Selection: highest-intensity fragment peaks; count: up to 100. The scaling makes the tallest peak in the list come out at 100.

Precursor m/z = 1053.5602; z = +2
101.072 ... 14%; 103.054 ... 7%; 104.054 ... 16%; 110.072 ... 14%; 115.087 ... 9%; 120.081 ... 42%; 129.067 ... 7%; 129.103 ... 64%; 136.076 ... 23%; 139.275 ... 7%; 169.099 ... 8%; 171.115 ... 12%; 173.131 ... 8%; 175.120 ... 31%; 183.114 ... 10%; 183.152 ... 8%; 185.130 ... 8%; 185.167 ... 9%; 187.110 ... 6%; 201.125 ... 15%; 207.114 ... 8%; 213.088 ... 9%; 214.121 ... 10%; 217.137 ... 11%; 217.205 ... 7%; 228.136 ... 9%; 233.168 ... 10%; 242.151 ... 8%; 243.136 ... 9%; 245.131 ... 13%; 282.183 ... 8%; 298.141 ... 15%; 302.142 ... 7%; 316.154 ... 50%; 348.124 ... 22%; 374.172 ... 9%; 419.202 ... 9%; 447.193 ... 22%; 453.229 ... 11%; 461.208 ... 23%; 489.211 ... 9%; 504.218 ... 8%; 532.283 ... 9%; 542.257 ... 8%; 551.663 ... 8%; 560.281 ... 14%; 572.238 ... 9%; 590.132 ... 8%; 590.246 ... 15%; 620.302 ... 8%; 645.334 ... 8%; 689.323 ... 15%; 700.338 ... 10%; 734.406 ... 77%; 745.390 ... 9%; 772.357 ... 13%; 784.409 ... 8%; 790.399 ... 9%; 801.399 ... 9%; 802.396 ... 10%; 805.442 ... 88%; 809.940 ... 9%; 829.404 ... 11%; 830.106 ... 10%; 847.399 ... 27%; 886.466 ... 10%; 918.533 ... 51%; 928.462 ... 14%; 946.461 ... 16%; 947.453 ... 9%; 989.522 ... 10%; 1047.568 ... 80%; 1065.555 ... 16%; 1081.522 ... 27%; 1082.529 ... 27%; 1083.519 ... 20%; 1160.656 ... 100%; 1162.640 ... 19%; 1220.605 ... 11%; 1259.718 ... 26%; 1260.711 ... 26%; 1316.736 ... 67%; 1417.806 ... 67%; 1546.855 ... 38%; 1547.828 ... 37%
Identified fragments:
m/z 104.054: imm M
m/z 120.081: imm F
m/z 169.099: internal AP
m/z 173.131: a2
m/z 175.120: y1
m/z 183.114: b2-H2O
m/z 185.130: internal IA
m/z 201.125: b2
m/z 217.137: internal ML-CO
m/z 243.136: internal LE
m/z 245.131: internal ML
m/z 282.183: internal IAP
m/z 298.141: b3-H2O
m/z 316.154: b3
m/z 348.124: internal TDM
m/z 419.202: a4
m/z 447.193: b4
m/z 453.229: y3
m/z 461.208: internal TDML
m/z 532.283: a5
m/z 542.257: b5-H2O
m/z 560.281: b5
m/z 689.323: b6
m/z 734.406: y6
m/z 772.357: b7-H2O
m/z 805.442: y7
m/z 847.399: b8
m/z 918.533: y8
m/z 928.462: b9-H2O
m/z 946.461: b9
m/z 1047.568: y9
m/z 1160.656: y10
m/z 1259.718: y11
m/z 1260.711: y11 M+1
m/z 1316.736: y12
m/z 1417.806: y13
m/z 1546.855: y14
Shortlist:
1. VTDMLETGVIEIAPLAFMR - almost certain, 99%
Elemental formula: C94H156N22O28S2
Mass error: +7.5 ppm
Matched intensity: 64%
Backbone bonds with an ion: 14 of 18
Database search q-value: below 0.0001
Order not fixed by the main ion series: V1-T2, P14-A16, F17-M18

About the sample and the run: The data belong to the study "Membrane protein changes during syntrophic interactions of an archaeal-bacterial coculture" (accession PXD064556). Species listed for the study: Nitratidesulfovibrio vulgaris str. Hildenborough and Methanococcus maripaludis S2. Sample details: material: whole cells; medium: CCMA medium, anaerobic, 37 °C; time: stationary phase. The enzyme used for digestion was trypsin. Fragment spectra were generated by HCD and measured on Orbitrap Exploris 480.